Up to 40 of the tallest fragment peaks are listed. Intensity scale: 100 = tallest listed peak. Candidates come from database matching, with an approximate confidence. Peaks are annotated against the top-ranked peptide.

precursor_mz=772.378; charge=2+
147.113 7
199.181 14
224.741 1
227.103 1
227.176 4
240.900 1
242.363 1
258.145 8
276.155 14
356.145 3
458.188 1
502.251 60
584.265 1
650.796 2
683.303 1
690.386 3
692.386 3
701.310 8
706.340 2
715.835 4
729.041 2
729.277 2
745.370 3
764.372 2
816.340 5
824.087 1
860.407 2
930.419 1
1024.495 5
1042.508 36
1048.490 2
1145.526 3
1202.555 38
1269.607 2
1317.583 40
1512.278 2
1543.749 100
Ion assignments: {"y1 +K": 147.113, "y2 +E": 276.155, "y4 +PE": 502.251, "y6 +KD": 745.370, "y7 +D": 860.407, "y9 +ST": 1048.490, "y10 +P": 1145.526, "y11 +G": 1202.555, "y12 +D": 1317.583, "y13++ +L": 715.835, "b2 +LL": 227.176, "b10": 1042.508, "y2-H2O": 258.145, "b10-H2O": 1024.495, "a2": 199.181, "parent": 1543.749, "int PE": 227.103, "int PEE": 356.145}
First choice: LLDGPSTDKDPEEK [99%]
Mods: none | Chemical formula: C65H106N16O27 | Calculated monoisotopic mass: 1542.7413 Da | Share of listed intensity explained: 89% | Bond coverage: 10 of 13 | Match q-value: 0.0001 | Protein: Transcription elongation factor A protein 1 (Tcea1, P10711) | Residues: 76-89 | Protein's organism: Mus musculus | Neutral mass: 1542.741 Da | Order not shown by the fragments: S6-T7, K9-D10, P11-E12

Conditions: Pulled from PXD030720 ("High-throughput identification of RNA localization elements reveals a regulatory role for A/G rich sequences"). Biological source: Mus musculus. Recorded for this sample: material: RNA pull-down eluate from differentiated neuronal cell lysate; extract: desthiobiotinylated RNA affinity purification. The proteins underwent trypsin digestion. Measurements were performed with Q Exactive HF as the instrument. Charge deconvolution was applied to those fragments whose charge was readable.